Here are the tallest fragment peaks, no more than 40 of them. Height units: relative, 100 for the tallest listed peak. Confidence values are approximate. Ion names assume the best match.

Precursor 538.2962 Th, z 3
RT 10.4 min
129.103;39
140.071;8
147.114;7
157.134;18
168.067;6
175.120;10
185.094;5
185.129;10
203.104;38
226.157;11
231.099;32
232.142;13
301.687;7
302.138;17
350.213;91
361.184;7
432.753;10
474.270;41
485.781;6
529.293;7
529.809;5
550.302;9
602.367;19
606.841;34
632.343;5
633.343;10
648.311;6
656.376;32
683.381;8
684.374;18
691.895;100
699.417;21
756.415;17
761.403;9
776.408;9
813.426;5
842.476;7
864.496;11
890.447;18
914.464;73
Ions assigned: 175.120 [y1], 232.142 [y2], 361.184 [y3], 474.270 [y4], 602.367 [y5], 301.687 [y5^2+], 699.417 [y6], 350.213 [y6^2+], 485.781 [y8^2+], 550.302 [y9^2+], 606.841 [y10^2+], 656.376 [y11^2+], 691.895 [y12^2+], 756.415 [y13^2+], 231.099 [b2], 302.138 [b3], 914.464 [b8], 683.381 [y12-17^2+], 203.104 [a2], 226.157 [internal PK]
Top candidate: TEAVIERDPKLEGR, 99%
Molecular formula: C68H117N21O24 | Calculated mass: 1611.8580 Da | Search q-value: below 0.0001 | From protein: Translation initiation factor IF-3 (infC, A0A8S0XAJ7) | Location: 131-144 | Protein's organism: Acididesulfobacillus acetoxydans | Order not fixed by the main ion series: R7-D8

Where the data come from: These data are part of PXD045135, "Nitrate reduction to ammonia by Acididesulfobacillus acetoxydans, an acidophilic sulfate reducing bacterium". In terms of species, the sample is from Acididesulfobacillus acetoxydans. The sample: strain: DSM 29876; material: cells; medium: anoxic basal medium with glycerol and yeast extract; time: mid-exponential phase; treatment: nitrate as electron acceptor (20 mM nitrate). Peptides were produced with trypsin as the protease. Fragment spectra were generated by HCD and measured on Orbitrap Exploris 480.